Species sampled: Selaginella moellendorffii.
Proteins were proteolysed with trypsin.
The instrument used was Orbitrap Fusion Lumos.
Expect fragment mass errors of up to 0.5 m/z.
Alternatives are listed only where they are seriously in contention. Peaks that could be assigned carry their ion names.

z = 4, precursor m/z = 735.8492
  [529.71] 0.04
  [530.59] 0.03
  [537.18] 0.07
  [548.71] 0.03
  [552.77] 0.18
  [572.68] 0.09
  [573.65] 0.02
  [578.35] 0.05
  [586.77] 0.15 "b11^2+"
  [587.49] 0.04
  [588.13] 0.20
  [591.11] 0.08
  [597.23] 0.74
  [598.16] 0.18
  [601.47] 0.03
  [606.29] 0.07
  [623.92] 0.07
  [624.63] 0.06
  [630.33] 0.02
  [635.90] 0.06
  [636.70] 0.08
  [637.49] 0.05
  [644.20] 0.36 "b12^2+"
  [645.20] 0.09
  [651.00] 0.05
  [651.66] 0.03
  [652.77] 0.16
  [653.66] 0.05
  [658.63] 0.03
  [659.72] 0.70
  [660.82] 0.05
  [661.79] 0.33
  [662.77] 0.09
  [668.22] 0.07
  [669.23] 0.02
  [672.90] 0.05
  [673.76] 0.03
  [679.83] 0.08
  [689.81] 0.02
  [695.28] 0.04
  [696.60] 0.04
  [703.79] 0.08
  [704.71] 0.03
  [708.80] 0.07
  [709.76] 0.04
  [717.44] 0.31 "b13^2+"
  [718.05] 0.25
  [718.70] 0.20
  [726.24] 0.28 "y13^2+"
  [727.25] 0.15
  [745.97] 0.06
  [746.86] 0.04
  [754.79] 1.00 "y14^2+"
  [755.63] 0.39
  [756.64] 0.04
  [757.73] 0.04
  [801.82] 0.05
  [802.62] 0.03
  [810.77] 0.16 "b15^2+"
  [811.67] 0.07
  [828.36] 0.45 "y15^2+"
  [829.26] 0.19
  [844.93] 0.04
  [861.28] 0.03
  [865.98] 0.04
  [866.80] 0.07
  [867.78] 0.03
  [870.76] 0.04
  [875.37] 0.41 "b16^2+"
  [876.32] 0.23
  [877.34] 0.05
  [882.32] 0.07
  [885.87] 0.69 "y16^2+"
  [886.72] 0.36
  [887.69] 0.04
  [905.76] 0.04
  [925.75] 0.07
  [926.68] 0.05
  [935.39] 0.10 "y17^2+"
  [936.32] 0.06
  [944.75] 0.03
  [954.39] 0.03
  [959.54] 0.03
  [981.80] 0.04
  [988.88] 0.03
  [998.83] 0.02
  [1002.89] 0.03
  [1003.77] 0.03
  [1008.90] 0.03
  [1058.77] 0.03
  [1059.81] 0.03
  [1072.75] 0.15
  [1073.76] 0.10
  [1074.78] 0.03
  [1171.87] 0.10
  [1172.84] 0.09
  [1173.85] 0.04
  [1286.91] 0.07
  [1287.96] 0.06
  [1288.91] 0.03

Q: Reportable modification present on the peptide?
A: No, nothing to report.

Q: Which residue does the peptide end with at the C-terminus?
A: Arginine (R).

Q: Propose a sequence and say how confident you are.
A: {"GGLALNHDFFVDFGEEPNGPALAHEMR": "99%"}

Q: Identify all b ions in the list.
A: b11, b12, b13, b15 and b16.

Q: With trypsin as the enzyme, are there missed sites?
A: No, none.

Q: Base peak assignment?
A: The ion y14^2+ accounts for m/z 754.79: the last 14 residues (GEEPNGPALAHEMR), charge 2+.